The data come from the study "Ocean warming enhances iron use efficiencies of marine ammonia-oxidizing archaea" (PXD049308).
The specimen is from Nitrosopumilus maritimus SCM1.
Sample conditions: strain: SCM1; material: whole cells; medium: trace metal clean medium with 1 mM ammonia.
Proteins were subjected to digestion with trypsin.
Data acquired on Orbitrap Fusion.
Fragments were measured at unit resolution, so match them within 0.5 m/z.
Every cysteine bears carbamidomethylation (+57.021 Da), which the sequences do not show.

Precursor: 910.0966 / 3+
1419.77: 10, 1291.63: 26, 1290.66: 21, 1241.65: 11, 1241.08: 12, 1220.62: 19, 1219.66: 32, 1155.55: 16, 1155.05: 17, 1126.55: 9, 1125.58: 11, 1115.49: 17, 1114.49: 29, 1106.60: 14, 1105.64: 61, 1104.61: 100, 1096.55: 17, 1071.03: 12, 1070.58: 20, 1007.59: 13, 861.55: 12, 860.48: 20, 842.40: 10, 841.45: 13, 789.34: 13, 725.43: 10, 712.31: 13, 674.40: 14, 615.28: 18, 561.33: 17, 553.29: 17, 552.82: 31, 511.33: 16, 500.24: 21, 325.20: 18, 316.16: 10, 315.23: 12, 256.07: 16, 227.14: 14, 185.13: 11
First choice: TTAPEPQMEEPVQADPFADLADEVK, probability 0.90
Mods: none
Formula: C118H182N28O44S
Calculated monoisotopic mass: 2727.2585 Da
Matched intensity: 63%
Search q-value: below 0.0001
From protein: Blue (Type 1) copper domain protein (Nmar_1102, A9A4M0)
Position in protein: 43-67
Protein's organism: Nitrosopumilus maritimus
Residues whose order the peaks leave open: T1-E5, P6-Q7, M8-E10, P11-Q13, A21-V24
Ion assignments: y10 = 1104.61; y10 13C = 1105.64; y11 = 1219.66; y10++ = 552.82; b10 = 1114.49; b24++ = 1291.63; y12 = 1290.66; b5 = 500.24; y8 = 860.48; y11 13C = 1220.62; b10 13C = 1115.49; y5 = 561.33; b10-H2O = 1096.55; b3-H2O = 256.07; y6 = 674.40; y9 = 1007.59; y7 = 789.34; b2-H2O = 185.13; b7 = 725.43